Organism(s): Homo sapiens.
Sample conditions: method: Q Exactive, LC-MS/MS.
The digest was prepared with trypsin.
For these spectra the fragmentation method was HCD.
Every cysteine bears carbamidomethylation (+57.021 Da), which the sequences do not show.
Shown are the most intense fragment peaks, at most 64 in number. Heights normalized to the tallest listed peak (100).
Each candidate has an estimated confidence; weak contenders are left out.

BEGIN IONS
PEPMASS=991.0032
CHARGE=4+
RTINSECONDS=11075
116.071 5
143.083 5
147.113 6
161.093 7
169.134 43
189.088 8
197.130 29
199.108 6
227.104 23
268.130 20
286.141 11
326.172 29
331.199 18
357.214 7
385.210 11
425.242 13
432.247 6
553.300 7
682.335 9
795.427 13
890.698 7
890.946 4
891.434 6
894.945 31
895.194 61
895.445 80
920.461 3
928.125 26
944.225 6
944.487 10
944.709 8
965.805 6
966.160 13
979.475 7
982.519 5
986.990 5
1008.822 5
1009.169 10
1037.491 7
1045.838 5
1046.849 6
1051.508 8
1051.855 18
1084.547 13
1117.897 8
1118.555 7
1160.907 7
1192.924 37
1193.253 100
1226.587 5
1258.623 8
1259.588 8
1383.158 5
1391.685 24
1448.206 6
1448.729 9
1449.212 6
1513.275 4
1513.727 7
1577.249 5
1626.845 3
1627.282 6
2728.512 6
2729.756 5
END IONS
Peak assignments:
m/z 147.113: y1 +K
m/z 331.199: y3 +PS
m/z 432.247: y4 +T
m/z 979.475: y17(2+)
m/z 1391.685: y25(2+)
m/z 928.125: y25(3+)
m/z 1448.206: y26(2+) +L
m/z 965.805: y26(3+)
m/z 1008.822: y27(3+) +E
m/z 1051.508: y28(3+) +Q
m/z 1084.547: y29(3+) +V
m/z 1192.924: y32(3+) +PEV
m/z 189.088: b2 +ST
m/z 286.141: b3 +P
m/z 385.210: b4 +V
m/z 1513.275: b27(2+)
m/z 1009.169: b27(3+)
m/z 1627.282: b30(2+) +GGN
m/z 1383.158: y25-17(2+)
m/z 268.130: b3-18
m/z 920.461: b9-17
m/z 161.093: a2
m/z 357.214: a4
m/z 326.172: internal VPE
m/z 425.242: internal VPEV
m/z 553.300: internal PEVVQ
m/z 1193.253: y32(3+) iso1
Shortlist: {"STPVPEVVQELPLTSPVDDFRQPRYSSGGNFETPSK": "90%"}
Molecular formula: C175H270N46O59; Monoisotopic mass: 3959.9541 Da; Error: +7.5 ppm; Intensity explained: 45%; Bonds covered: 14 of 35; Source protein: Occludin (OCLN, Q16625); Organism: Homo sapiens; Precursor neutral mass: 3959.984 Da; Order taken from the database: S1-T2, P5-V7, P12-D19, F20-S27, G28-N30, F31-E32, P34-S35